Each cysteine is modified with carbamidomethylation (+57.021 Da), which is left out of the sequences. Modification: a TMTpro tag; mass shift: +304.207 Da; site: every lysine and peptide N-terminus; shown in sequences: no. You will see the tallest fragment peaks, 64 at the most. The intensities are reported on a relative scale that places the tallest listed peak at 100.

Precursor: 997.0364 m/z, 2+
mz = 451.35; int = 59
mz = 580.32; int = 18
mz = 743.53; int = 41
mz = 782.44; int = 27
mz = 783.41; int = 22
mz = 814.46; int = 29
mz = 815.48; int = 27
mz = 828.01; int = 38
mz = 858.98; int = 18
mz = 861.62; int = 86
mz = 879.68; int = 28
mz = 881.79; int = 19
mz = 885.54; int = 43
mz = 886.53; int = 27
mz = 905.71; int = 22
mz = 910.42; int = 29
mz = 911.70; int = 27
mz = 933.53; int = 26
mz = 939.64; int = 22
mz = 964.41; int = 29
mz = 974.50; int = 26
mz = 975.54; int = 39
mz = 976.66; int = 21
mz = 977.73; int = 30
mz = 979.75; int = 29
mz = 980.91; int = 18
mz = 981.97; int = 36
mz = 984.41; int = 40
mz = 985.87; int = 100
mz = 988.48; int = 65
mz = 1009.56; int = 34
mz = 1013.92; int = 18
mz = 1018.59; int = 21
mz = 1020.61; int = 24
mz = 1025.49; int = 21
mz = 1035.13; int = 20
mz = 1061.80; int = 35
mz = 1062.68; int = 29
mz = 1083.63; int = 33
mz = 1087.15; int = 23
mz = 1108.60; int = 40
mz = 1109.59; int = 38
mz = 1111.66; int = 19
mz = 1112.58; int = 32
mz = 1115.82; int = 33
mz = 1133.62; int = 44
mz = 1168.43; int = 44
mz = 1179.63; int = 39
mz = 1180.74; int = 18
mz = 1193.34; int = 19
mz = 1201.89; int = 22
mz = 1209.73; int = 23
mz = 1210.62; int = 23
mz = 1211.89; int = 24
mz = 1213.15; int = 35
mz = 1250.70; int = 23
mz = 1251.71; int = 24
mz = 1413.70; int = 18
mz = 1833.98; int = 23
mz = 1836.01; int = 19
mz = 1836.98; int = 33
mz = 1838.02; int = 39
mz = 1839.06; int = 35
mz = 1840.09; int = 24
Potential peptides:
* SCMVQVVAAYEK 99%
Explained intensity: 29%
Backbone bonds with an ion: 8 of 11
Peak labels: y(1) at 451.35, y(2) at 580.32, y(3) at 743.53, y(4) at 814.46, y(5) at 885.54, y(6) at 984.41, y(7) at 1083.63, b(4) at 782.44, b(5) at 910.42, b(6) at 1009.56, b(7) at 1108.60, b(8) at 1179.63, b(9) at 1250.70, b(10) at 1413.70, p-H2O²⁺ at 988.48, y(5) 13C at 886.53, b(8) 13C at 1180.74

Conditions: The sample was sourced from Homo sapiens. Biotin labeling (500 µM, 1 h), streptavidin pulldown, on-bead trypsin digestion, TMT10plex labeling, high-pH reversed-phase fractionation into 8 fractions; nano-LC C18 on Orbitrap Fusion with multinotch SPS-MS3; Proteome Discoverer 2.4. Peptides were generated by digestion with trypsin. Instrument used: Orbitrap Fusion. Fragmentation used: CID. Fragment tolerance: 0.5 m/z.